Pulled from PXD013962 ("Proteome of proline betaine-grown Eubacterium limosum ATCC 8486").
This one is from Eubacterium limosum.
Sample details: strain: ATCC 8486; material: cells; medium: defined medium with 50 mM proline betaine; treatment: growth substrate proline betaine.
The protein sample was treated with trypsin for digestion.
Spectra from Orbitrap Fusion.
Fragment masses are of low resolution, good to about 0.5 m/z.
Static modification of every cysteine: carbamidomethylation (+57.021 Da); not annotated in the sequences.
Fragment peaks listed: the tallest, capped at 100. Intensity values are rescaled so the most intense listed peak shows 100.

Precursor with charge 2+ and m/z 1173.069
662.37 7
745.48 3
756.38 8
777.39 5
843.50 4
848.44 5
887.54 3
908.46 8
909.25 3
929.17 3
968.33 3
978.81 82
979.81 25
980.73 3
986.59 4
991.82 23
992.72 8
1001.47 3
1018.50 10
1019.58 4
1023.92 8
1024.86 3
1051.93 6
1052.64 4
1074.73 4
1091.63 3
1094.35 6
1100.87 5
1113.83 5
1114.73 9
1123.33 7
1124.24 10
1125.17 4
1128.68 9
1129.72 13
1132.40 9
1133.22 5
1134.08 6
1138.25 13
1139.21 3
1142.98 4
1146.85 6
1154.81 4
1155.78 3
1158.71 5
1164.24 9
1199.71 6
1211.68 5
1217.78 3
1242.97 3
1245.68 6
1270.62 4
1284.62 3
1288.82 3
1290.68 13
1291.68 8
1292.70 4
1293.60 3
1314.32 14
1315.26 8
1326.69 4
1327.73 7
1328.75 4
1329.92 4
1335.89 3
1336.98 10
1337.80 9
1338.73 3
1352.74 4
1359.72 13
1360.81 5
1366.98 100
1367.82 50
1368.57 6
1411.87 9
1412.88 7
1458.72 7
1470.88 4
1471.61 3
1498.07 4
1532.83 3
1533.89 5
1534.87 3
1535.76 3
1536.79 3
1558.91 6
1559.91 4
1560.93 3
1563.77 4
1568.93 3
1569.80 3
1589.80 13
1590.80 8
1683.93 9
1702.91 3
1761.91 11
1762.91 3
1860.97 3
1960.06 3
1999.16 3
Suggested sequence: AKADVVGDMVNVQGLADAEDEAK - confident
Modified residues: none
Molecular formula: C97H161N27O38S
Intensity explained: 21%
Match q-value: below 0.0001
Assigned peaks: 1359.72 y13 | 1589.80 y15 | 1761.91 y17 | 1018.50 y10 | 1164.24 p-H2O++ | 1128.68 y22-H2O++ or y11-H2O | 1683.93 b17 | 756.38 b8 | 1590.80 y15 isotope | 1458.72 y14 | 662.37 y6 | 1327.73 b13 | 1199.71 b12 | 1245.68 y12 | 848.44 y8 | 777.39 y7 | 1360.81 y13 isotope | 986.59 b10 | 1019.58 y10 isotope | 1328.75 b13 isotope | 1762.91 y17 isotope | 1860.97 y18 | 1001.47 y10-NH3 | 1960.06 y19 | 887.54 b9 | 1568.93 b16 | 1569.80 b16 isotope